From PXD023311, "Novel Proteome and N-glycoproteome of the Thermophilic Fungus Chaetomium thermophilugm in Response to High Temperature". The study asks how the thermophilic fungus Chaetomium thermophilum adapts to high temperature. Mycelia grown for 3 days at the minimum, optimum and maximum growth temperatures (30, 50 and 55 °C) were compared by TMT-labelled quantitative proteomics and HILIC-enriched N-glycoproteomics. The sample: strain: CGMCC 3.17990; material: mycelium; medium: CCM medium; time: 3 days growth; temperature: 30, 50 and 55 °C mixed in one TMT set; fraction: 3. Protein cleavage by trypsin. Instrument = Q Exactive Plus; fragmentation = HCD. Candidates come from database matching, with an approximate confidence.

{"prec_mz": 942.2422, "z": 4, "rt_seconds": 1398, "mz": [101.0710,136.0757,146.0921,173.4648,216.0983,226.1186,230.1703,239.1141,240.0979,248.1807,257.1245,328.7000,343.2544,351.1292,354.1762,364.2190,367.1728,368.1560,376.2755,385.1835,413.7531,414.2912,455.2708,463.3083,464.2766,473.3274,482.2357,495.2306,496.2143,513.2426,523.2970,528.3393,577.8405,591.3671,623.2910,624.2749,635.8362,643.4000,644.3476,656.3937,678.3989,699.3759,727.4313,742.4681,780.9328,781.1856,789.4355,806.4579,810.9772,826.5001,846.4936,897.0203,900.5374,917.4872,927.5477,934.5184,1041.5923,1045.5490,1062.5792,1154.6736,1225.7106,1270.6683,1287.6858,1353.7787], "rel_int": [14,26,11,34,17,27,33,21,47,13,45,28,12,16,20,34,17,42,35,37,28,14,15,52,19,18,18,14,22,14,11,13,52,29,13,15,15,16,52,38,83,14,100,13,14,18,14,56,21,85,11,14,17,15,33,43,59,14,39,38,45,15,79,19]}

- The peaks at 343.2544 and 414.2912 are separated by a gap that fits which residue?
  Gap 71.0368: alanine (A), residue mass 71.0371.

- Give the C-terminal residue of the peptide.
  Lysine (K)

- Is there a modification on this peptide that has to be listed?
  Yes. Mods: a TMT 6/10/11-plex tag on the N-terminus and a TMT 6/10/11-plex tag on K29.

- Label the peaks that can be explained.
  376.2755 (y(1)), 463.3083 (y(2)), 591.3671 (y(3)), 678.3989 (y(4)), 806.4579 (y(5)), 934.5184 (y(6)), 1062.5792 (y(7)), 1287.6858 (y(9)), 644.3476 (y(9)++), 343.2544 (b(1)), 414.2912 (b(2)), 528.3393 (b(3)), 656.3937 (b(4)), 727.4313 (b(5)), 826.5001 (b(6)), 927.5477 (b(7)), 1041.5923 (b(8)), 1154.6736 (b(9)), 1225.7106 (b(10)), 1353.7787 (b(11)), 789.4355 (y(5)-NH3), 917.4872 (y(6)-NH3), 1045.5490 (y(7)-NH3), 1270.6683 (y(9)-NH3), 635.8362 (y(9)-NH3++), 699.3759 (y(10)-H2O++), 216.0983 (int(TN)), 226.1186 (int(QP)), 257.1245 (int(QQ)), 354.1762 (int(QQP)), 385.1835 (int(QQQ)), 482.2357 (int(QQQP)), 513.2426 (int(QQQQ)), 101.0710 (imm. Q), 230.1703 (cleaved tag)

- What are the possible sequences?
  1. (tmt)-LANQAVTNLAQTQQQQQQQQPQQQQSQSK(tmt) (confidence 90%)

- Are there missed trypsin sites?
  None present.

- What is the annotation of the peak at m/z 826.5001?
  m/z 826.5001 is labelled b(6), which refers to the first 6 residues (LANQAV), charge 1+.

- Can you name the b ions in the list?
  b1, b2, b3, b4, b5, b6, b7, b8, b9, b10 and b11.